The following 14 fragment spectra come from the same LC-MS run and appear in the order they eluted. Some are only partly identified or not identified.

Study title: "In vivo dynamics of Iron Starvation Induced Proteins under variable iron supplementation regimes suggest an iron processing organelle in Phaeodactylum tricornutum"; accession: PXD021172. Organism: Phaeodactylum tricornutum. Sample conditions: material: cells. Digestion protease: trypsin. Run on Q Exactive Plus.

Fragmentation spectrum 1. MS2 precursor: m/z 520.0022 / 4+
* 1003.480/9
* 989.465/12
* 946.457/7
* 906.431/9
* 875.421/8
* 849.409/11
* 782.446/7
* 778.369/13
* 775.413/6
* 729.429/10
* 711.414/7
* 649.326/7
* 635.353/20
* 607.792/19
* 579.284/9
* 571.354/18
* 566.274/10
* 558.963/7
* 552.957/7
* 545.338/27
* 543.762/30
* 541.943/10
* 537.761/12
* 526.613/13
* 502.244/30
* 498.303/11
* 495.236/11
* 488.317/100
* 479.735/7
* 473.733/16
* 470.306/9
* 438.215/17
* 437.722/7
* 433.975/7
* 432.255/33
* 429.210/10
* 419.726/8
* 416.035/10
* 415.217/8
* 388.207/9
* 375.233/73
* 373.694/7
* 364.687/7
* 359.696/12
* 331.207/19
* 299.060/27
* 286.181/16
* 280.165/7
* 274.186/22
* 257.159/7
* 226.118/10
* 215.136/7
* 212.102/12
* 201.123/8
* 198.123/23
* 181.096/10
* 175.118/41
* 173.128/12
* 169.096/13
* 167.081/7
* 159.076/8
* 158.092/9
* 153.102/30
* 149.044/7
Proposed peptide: unknown

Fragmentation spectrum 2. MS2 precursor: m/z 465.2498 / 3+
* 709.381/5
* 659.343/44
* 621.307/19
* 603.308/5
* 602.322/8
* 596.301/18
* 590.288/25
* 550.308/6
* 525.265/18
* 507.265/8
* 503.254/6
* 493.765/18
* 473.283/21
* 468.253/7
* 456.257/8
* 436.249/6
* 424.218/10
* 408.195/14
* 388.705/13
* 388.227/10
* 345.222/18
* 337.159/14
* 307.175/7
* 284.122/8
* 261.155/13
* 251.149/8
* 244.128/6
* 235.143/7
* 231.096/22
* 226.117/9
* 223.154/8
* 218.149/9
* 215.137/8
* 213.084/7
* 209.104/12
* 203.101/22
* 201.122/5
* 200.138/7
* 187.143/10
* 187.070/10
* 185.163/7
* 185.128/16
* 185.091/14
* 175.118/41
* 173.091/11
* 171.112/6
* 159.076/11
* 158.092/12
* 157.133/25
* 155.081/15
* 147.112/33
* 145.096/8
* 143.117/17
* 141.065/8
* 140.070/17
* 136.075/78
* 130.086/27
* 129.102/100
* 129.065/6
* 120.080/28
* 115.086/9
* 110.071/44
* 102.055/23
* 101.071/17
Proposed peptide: AHQAVGGIGEQGLR picked at isotope +1 (99%)
Annotated peaks: imm Q (101.071) | imm E (102.055) | imm H (110.071) | y1-NH3 (158.092) | y1 (175.118) | b2 (209.104) | b3 (337.159) | y3 (345.222) | b4 (408.195) | y4-NH3 (456.257) | y4 (473.283) | b5 (507.265) | y5 (602.322) | b7 (621.307) | y6 (659.343)

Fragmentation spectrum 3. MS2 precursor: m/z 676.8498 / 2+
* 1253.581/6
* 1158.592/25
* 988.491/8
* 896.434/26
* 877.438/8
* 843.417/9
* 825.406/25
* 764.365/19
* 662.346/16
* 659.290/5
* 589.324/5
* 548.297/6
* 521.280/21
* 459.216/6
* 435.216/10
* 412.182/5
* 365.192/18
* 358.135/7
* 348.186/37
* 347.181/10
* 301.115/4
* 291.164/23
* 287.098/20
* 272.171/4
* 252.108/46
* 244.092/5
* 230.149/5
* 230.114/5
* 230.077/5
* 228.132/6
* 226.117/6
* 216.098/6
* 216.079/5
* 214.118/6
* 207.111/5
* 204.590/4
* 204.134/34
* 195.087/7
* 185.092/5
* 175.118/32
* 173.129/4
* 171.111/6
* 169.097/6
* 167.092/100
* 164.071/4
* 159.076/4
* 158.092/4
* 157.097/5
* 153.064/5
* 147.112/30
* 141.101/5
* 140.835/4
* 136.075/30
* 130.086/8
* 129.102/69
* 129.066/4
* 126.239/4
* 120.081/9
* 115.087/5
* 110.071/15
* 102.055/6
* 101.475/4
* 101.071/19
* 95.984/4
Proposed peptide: (cam)-HGIGVENLQGSGK (40%) / H(cam)GIGVENLQGSGK (35%) / other (25%)
Same sequence; the site is what is uncertain.
Annotated peaks (first sequence): imm Q (101.071) | imm E (102.055) | imm H (110.071) | y1-H2O (129.102) | y1-NH3 (130.086) | y1 (147.112) | int. GV (157.097) | a1 (167.092) | int. GI (171.111) | b1 (195.087) | y2 (204.134) | int. EN-CO (216.098) | int. NL (228.132) | int. EN (244.092) | b2 (252.108) | y3 (291.164) | b3-H2O (347.181) | y4 (348.186) | b3 (365.192) | y5-NH3 (459.216) | b5 (521.280) | y6 (589.324) | b7 (764.365) | y10 (988.491)

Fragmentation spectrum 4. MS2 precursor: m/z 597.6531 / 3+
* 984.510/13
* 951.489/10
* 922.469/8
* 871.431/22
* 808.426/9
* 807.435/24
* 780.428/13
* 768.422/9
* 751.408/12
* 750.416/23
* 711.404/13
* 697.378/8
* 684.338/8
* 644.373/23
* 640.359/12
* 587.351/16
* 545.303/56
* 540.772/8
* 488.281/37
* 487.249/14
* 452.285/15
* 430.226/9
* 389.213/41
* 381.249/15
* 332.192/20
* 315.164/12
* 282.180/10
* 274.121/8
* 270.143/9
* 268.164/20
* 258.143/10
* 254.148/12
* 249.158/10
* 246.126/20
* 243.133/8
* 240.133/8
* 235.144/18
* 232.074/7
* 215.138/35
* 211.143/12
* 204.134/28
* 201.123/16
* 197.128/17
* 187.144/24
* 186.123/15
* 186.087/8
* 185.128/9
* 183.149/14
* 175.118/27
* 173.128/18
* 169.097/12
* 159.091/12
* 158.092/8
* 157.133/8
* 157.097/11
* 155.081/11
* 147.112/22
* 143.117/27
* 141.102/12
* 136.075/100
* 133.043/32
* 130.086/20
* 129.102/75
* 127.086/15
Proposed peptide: unidentified

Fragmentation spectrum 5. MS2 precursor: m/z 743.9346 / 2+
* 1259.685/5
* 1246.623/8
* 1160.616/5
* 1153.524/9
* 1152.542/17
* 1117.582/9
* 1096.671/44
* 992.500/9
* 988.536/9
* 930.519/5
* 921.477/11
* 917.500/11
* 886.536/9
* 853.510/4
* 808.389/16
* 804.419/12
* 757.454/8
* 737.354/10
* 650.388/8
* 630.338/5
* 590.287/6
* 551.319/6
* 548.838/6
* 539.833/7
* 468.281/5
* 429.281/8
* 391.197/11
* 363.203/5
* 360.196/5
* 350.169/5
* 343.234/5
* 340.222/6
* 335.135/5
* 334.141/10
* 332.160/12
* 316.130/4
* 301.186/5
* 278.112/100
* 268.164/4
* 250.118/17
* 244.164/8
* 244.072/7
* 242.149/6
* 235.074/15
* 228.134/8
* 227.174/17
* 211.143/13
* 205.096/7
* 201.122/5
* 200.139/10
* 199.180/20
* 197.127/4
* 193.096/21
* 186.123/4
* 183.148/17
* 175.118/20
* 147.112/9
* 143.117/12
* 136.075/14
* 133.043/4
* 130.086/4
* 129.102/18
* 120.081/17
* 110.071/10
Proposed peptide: IIVTETTSLANPVK picked at isotope +1 (70%) / other (30%)
Annotated peaks: y1-H2O (129.102) | y1-NH3 (130.086) | y1 (147.112) | a2 (199.180) | b2 (227.174) | y3 (343.234) | y12++ (630.338) | y9 (930.519) | y11 (1160.616) | y12 (1259.685)

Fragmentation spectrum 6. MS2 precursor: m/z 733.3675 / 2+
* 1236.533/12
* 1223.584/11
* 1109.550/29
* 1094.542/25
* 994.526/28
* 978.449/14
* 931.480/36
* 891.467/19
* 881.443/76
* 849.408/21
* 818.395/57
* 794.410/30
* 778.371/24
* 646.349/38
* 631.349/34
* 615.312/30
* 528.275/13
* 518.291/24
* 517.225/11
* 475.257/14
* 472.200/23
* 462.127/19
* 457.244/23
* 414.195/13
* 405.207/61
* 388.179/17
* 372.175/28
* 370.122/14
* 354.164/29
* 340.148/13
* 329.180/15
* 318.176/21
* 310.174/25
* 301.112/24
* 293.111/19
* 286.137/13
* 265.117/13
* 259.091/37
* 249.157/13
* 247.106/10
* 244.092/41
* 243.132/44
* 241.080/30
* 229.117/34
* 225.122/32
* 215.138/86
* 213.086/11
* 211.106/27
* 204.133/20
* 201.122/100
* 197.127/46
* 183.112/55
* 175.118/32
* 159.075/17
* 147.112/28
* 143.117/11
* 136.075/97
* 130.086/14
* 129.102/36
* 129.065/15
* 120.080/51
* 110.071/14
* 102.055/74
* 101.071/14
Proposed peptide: AGDLDISYGVAASAR (99%)
Annotated peaks: a2 (101.071) | b2 (129.065) | imm Y (136.075) | y1 (175.118) | b3 (244.092) | int. GDL (286.137) | int. VAAS (329.180) | b5 (472.200) | y5 (475.257) | y7 (631.349) | y8 (794.410) | y9 (881.443) | y10 (994.526) | y11 (1109.550)

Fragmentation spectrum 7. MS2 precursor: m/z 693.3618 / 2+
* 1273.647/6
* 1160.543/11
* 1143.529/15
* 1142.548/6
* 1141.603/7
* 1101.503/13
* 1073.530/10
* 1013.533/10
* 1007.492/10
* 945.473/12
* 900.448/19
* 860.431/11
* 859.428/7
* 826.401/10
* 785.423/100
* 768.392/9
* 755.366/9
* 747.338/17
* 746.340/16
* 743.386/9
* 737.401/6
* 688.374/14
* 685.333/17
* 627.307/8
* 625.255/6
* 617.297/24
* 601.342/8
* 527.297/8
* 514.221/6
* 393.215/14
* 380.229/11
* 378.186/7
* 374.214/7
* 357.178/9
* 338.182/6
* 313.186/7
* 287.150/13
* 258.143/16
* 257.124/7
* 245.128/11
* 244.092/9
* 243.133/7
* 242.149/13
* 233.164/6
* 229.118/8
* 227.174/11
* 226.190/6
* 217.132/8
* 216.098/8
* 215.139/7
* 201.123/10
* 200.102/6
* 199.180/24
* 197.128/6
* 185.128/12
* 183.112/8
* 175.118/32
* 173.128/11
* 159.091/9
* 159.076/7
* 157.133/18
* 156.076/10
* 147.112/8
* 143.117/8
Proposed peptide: LLH(ox)FLEGGEAGAR (90%)
Annotated peaks: y1 (175.118) | a2 (199.180) | b2 (227.174) | y4 (374.214) | b3 (380.229) | b4 (527.297) | y7 (617.297) | y8 (746.340) | y9 (859.428)

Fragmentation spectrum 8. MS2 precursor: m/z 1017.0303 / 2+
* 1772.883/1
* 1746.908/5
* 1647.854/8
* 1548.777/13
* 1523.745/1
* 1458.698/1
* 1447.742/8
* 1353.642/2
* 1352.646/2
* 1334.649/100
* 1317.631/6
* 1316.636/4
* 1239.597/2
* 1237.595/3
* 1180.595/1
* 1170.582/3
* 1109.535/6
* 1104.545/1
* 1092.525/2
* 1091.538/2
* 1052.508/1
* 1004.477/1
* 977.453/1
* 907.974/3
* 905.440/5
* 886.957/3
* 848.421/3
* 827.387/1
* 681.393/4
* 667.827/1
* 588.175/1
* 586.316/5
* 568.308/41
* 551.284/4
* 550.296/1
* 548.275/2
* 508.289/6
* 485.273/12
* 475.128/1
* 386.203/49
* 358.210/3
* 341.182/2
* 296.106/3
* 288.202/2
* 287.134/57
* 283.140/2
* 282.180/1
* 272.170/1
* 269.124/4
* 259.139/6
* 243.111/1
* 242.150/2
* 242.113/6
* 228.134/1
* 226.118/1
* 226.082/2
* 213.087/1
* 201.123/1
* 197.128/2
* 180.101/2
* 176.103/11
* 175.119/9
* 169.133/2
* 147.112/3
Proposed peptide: (cam)-TQVVTIPGAGFGPGGEGYLR (75%) / other (25%)
Annotated peaks: y1 (175.119) | int. VT (201.123) | int. PGA (226.118) | int. QV (228.134) | a2 (259.139) | b2-H2O (269.124) | int. PGAG (283.140) | b2 (287.134) | y2 (288.202) | a3 (358.210) | b3 (386.203) | b4 (485.273) | y4 (508.289) | b5-H2O (568.308) | b5 (586.316) | y14++ (667.827) | b6-H2O (681.393) | y8 (848.421) | y9 (905.440) | y10 (1052.508) | y11-H2O (1091.538) | y11-NH3 (1092.525) | y11 (1109.535) | y12 (1180.595) | y13 (1237.595) | y14-H2O (1316.636) | y14-NH3 (1317.631) | y14 (1334.649) | y15 (1447.742) | y16 (1548.777) | y17 (1647.854) | y18 (1746.908)

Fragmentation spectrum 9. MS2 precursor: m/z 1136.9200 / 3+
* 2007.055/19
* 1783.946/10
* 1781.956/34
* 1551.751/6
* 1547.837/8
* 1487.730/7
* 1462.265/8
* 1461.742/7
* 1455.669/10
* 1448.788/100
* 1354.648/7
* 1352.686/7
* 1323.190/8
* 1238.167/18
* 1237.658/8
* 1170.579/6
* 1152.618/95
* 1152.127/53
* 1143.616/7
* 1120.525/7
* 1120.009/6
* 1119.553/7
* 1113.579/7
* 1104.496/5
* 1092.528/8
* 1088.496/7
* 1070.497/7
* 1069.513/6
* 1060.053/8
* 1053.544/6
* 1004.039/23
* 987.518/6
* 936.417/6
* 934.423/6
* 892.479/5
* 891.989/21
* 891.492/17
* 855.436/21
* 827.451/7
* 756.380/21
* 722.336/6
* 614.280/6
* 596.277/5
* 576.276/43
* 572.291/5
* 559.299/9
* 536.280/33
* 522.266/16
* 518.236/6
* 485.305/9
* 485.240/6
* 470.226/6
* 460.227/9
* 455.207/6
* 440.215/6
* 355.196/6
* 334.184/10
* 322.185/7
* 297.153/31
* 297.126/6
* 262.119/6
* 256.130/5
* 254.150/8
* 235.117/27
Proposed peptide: VTATNFEGDGIPAQPQPHVPALNYQLLPYTR picked at isotope +1 (60%) / other (40%)
Annotated peaks: b3-H2O (254.150) | int. PAQ (297.153) | int. PHV (334.184) | b4-H2O (355.196) | int. PQPH (460.227) | b5-NH3 (470.226) | int. PAQPQ (522.266) | y4 (536.280) | int. PQPHV (559.299) | y15++ (891.492) | y15++ isotope (891.989) | y17++ (1004.039) | b11-NH3 (1088.496) | y20-NH3++ (1143.616) | y20++ (1152.127) | y24++ (1323.190) | y12 (1448.788) | y13 (1547.837) | y15 (1781.956) | y17 (2007.055)

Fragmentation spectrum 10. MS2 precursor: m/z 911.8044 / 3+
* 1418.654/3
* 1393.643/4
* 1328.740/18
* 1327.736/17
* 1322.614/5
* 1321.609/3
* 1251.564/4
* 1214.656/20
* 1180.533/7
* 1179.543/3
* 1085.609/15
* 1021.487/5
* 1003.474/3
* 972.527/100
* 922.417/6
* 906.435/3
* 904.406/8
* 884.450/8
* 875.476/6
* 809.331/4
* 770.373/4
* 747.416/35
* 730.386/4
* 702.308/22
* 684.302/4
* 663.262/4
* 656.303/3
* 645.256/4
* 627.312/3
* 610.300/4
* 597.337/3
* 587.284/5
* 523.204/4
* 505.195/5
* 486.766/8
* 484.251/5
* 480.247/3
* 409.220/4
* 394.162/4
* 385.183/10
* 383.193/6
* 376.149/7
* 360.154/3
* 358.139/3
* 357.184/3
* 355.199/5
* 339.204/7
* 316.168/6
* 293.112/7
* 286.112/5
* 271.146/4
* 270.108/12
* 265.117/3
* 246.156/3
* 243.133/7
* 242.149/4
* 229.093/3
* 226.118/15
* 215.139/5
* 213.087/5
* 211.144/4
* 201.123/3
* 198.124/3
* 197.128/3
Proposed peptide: ETYESAQLVGNNVIELPQPLQYAR picked at isotope +1 (98%)
Annotated peaks: int. PQ-CO (198.124) | int. LP (211.144) | b2-H2O (213.087) | int. IE-CO (215.139) | int. PQ (226.118) | int. NN (229.093) | int. QL (242.149) | int. IE (243.133) | y2 (246.156) | int. TY (265.117) | int. GNN (286.112) | int. YE (293.112) | int. LPQ (339.204) | b3-H2O (376.149) | int. VGNN (385.183) | b3 (394.162) | y3 (409.220) | y8++ (486.766) | b4-H2O (505.195) | b4 (523.204) | b6-H2O (663.262) | y6-NH3 (730.386) | y6 (747.416) | b7 (809.331) | y7 (875.476) | b8-H2O (904.406) | b8 (922.417) | y8 (972.527) | b9-H2O (1003.474) | b9 (1021.487) | y9 (1085.609) | y10 (1214.656) | y11 (1327.736) | y11 isotope (1328.740)

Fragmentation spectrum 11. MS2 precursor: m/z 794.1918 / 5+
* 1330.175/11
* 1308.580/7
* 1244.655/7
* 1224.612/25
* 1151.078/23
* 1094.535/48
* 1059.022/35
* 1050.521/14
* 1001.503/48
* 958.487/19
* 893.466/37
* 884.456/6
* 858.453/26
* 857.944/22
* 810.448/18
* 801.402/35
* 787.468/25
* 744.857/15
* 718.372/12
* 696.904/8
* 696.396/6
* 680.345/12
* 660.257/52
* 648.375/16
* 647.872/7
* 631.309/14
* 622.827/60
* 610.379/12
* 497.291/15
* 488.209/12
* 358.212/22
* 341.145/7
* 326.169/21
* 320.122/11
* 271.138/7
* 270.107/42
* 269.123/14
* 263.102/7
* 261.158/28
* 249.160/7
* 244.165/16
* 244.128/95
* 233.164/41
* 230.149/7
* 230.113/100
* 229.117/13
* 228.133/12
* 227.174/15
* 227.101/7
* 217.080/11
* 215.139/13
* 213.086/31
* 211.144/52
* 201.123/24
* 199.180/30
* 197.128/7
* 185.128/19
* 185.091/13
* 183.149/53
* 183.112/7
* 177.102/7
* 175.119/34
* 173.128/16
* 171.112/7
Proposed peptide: LLDGSYPGDAGFDPLFLADSQ(deam)ALLEDYRDAEIKHGR picked at isotope +1 (90%)
Annotated peaks: y1 (175.119) | a2 (199.180) | b2 (227.174) | int. PGD (270.107) | int. GFD (320.122) | int. DPL (326.169) | int. PGDA (341.145) | int. PLF (358.212) | y4 (497.291) | y5 (610.379) | y10++ (622.827) | b6-H2O (631.309) | y11++ (680.345) | y12++ (744.857) | y13++ (801.402) | y7 (810.448) | y14++ (857.944) | y14++ isotope (858.453) | y15-H2O++ (884.456) | y15++ (893.466) | y17++ (1001.503) | y18-NH3++ (1050.521) | y18++ (1059.022) | y19++ (1094.535) | y20++ (1151.078) | y21++ (1224.612) | y10 (1244.655) | b13 (1308.580)

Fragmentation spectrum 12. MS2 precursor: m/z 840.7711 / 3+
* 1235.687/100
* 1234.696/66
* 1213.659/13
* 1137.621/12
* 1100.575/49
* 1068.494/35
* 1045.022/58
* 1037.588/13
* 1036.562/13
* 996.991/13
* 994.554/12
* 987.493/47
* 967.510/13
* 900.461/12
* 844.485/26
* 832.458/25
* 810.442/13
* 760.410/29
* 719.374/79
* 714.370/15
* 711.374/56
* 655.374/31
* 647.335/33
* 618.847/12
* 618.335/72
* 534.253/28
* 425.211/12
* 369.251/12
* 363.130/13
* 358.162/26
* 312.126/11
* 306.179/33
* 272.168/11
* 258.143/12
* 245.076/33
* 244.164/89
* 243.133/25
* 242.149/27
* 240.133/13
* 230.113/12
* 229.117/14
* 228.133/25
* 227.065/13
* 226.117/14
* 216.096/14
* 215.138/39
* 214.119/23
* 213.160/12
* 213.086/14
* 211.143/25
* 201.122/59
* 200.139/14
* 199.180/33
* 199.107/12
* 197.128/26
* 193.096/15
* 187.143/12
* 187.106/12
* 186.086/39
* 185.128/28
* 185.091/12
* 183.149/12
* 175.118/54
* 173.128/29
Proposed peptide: SLSVKDIEDLIEDETITGGM(ox)IPK picked at isotope +1 (90%)
Annotated peaks: a2 (173.128) | b2 (201.122) | int. TGG (216.096) | y2 (244.164) | int. DIE (358.162) | int. TGGM(ox) (363.130) | y7-CH4SO (655.374) | y7 (719.374) | y8 (832.458) | b9 (987.493) | b10 (1100.575) | b11 (1213.659)

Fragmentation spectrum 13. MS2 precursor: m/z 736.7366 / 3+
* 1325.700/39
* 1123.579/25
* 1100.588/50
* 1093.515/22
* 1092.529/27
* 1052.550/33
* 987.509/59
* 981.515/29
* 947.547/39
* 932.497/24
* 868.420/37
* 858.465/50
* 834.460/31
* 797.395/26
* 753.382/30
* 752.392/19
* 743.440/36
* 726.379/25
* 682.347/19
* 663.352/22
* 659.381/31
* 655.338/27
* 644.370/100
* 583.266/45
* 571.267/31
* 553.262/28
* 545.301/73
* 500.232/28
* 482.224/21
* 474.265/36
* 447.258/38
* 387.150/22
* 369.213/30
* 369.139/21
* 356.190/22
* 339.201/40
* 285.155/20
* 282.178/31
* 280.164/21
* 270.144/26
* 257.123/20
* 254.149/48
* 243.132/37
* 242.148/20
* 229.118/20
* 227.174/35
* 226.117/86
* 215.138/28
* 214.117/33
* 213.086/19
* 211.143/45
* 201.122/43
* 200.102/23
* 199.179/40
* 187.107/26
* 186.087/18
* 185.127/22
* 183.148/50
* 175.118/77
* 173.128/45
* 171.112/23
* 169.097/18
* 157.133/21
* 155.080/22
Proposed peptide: ATVLENAALPQLEDVVAAVER (90%)
Annotated peaks: b2-H2O (155.080) | y1 (175.118) | int. VAA (242.148) | b3-H2O (254.149) | int. NAA (257.123) | int. ALP (282.178) | int. LPQ (339.201) | y4 (474.265) | y5 (545.301) | int. PQLED (583.266) | y6 (644.370) | y12++ (663.352) | y7 (743.440) | b8-H2O (752.392) | b8-NH3 (753.382) | y8 (858.465) | y9 (987.509) | y10 (1100.588) | y12 (1325.700)

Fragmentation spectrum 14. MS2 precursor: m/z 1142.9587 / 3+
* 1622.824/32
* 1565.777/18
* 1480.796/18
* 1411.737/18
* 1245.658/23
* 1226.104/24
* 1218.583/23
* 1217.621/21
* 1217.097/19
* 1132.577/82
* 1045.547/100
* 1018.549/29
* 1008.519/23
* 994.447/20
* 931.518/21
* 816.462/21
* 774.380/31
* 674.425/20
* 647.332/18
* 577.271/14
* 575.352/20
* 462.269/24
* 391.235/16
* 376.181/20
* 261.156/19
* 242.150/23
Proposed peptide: LQTFLSQLSPPPVALVLGGDFLSPSTLSALDGGK picked at isotope +1 (90%)
Annotated peaks: b2 (242.150) | y3 (261.156) | y4 (376.181) | int. PPPV (391.235) | int. PPPVA (462.269) | int. PPPVAL (575.352) | y7 (647.332) | y16-NH3++ (774.380) | b8 (931.518) | b9 (1018.549) | y11 (1045.547) | y12 (1132.577) | y13 (1245.658)